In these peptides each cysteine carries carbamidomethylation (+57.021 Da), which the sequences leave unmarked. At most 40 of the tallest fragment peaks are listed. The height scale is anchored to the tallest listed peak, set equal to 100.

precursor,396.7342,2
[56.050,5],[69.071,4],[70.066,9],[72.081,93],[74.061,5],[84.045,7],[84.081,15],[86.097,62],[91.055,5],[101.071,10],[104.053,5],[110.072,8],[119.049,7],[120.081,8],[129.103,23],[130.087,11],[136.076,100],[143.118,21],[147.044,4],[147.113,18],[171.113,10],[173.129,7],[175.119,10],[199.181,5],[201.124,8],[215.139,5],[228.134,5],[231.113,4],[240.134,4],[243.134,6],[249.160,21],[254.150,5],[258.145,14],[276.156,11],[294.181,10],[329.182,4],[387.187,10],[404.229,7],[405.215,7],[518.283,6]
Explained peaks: {"y1": 147.113, "y2": 294.181, "b2": 171.113, "y1-H2O": 129.103, "y1-NH3": 130.087, "y3-H2O": 404.229, "y3-NH3": 405.215, "b3-H2O": 254.150, "a2": 143.118, "internal-TVQ": 329.182, "Imm-V": 72.081, "Imm-T": 74.061, "Imm-Q-NH3": 84.045, "Imm-K-NH3": 84.081, "Imm-Q": 101.071, "Imm-F": 120.081}
Proposed peptides:
1. VATVQFK - 95%
PTMs: none
Theoretical neutral mass: 791.4541 Da
Precursor error: -0.4 ppm
Explained intensity: 44%
Residues the ladder does not order: V1-A2, T3-Q5

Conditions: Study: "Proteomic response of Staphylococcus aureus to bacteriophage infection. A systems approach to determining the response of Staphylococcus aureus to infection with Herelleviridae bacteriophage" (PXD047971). Origin (species): Staphylococcus aureus. Cells were lysed with lysostaphin and deoxycholate, reduced with TCEP, alkylated with chloroacetamide, precipitated with chloroform-methanol, digested with trypsin and desalted on C18. Analysis was by nanoLC reversed-phase C18 on a Q Exactive HF-X with nano-ESI. Experimental condition: strain: SA191REV (sequence type 239); material: cells; medium: LB. The proteins were cleaved with trypsin.